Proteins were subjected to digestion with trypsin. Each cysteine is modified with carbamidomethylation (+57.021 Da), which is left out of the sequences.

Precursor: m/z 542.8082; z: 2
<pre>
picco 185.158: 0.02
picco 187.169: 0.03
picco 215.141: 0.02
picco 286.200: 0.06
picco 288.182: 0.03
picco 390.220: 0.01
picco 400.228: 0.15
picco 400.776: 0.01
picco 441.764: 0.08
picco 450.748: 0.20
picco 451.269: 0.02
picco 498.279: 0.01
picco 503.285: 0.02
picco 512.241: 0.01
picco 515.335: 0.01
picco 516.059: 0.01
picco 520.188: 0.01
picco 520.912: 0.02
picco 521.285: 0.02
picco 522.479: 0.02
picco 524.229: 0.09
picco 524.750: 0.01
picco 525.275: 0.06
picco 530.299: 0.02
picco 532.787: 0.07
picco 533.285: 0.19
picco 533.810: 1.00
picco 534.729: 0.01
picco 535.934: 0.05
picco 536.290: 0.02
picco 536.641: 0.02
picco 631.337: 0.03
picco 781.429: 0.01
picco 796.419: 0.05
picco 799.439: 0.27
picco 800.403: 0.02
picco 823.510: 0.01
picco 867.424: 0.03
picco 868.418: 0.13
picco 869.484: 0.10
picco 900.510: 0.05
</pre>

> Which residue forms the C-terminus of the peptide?
That is arginine (R).

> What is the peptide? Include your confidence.
* LATPAQLNTR (99%)

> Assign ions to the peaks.
ion	m/z
y3	390.220
y7^2+	400.228
y8^2+	450.748
y4	503.285
precursor-H2O^2+	533.810
y5	631.337
y7-H2O	781.429
y7	799.439
y8	900.510

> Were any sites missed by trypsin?
Count: 0.